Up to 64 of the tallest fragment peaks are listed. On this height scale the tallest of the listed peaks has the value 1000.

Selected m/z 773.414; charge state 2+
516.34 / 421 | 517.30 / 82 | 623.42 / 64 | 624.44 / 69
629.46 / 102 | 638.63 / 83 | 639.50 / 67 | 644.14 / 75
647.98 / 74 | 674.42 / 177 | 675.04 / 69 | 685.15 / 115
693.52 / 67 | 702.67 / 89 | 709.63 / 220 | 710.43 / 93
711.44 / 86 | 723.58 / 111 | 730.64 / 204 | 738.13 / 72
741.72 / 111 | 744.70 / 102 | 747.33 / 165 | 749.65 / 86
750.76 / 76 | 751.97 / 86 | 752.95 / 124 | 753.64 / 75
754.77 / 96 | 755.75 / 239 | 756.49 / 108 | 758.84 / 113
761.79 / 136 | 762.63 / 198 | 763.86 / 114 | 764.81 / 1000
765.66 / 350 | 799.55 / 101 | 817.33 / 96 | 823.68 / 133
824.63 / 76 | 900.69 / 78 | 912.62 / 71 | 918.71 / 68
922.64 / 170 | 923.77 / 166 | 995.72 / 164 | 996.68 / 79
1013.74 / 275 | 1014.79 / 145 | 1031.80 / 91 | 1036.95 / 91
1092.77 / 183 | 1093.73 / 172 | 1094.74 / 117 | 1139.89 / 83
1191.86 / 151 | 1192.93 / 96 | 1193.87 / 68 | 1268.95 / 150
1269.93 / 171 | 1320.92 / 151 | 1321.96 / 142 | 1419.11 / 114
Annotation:
- y5+, 623.42
- b6+, 624.44
- y13++, 709.63
- b7+, 723.58
- prec-H2O++, 764.81
- y7+, 823.68
- y8+, 922.64
- y10+, 1092.77
- b11+, 1139.89
- y11+, 1191.86
- y11+ isotope, 1192.93
- b12+, 1268.95
- y12+, 1320.92
- y12+ isotope, 1321.96
ID: KPEVGIVTVTDEMK [99%]
Mods: none
Molecular formula: C67H116N16O23S
Bond coverage: 9 of 13
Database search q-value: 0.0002

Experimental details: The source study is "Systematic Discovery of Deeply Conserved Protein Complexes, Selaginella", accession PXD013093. The sample under study is from Selaginella moellendorffii. The sample: run type: fraction series; material: green tissue; extract: native protein extract, size exclusion chromatography; fraction: SEC fraction 04. Cleavage enzyme: trypsin. Acquisition was done on Orbitrap Fusion Lumos. Expect fragment mass errors of up to 0.5 m/z.